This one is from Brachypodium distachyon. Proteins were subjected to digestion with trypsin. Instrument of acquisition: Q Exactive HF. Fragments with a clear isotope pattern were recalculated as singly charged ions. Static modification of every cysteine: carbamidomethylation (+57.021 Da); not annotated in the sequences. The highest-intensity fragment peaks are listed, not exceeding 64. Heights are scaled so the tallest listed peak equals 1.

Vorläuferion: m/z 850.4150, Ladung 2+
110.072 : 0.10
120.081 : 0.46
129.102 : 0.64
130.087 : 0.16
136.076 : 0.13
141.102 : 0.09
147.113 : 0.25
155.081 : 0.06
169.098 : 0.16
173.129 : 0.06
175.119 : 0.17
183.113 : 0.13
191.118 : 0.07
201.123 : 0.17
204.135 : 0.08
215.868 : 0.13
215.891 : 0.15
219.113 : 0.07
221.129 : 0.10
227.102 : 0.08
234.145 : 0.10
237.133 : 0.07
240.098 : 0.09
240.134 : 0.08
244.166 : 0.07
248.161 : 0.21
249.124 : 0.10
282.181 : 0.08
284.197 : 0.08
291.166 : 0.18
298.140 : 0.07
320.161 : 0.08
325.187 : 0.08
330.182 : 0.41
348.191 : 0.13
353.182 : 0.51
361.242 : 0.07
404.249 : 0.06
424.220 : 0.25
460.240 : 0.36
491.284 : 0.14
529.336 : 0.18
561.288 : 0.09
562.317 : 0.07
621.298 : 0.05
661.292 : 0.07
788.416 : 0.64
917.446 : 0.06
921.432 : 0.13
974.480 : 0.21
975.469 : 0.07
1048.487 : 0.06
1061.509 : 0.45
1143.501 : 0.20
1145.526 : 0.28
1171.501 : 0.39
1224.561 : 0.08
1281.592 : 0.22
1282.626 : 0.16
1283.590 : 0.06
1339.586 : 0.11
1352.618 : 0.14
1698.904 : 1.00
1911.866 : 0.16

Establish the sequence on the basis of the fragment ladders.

The precursor, m/z 850.4150 with charge state 2+, has neutral mass 1698.815 Da.

Reading from the C-terminal end, the y series starts at water plus a proton (19.018):
y1 147.113: +128.095 = K
y2 204.135: +57.022 = G
y3 291.166: +87.031 = S
y4 404.249: +113.083 = L/I
y5 491.284: +87.035 = S
y6 562.317: +71.033 = A
y8 788.416: +226.099 = a gap consistent with E + P
y9 917.446: +129.030 = E
y10 974.480: +57.034 = G
y11 1061.509: +87.029 = S
y12 1224.561: +163.052 = Y
y13 1281.592: +57.031 = G
y14 1352.618: +71.026 = A
MH+ exceeds the last y ion by 347.20, corresponding to an unread stretch

b ladder (N-terminus first), start = proton (1.007):
b2 201.123: +200.116 = a gap consistent with L/I + S, or T + V
b3 348.191: +147.068 = F

So far the sequence reads [200.116 Da]FAGYSGE[226.099 Da]ASLSGK, with masses in place of the unread parts. Any L could be I.

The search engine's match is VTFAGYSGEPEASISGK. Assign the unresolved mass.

200.116: VT, 200.116 by calculation
226.099: PE, 226.095 by calculation
Peptide mass: 1698.810 Da (calculated).

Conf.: 0.99
Marked peaks:
120.081	imm. F
129.102	y1-H2O
130.087	y1-NH3
136.076	imm. Y
147.113	y1
173.129	a2
183.113	b2-H2O
201.123	b2
204.135	y2
291.166	y3
298.140	internal PEA
320.161	internal TFA
330.182	b3-H2O
348.191	b3
404.249	y4
491.284	y5
562.317	y6
621.298	b6-H2O
788.416	y8
917.446	y9
974.480	y10
1061.509	y11
1224.561	y12
1281.592	y13
1352.618	y14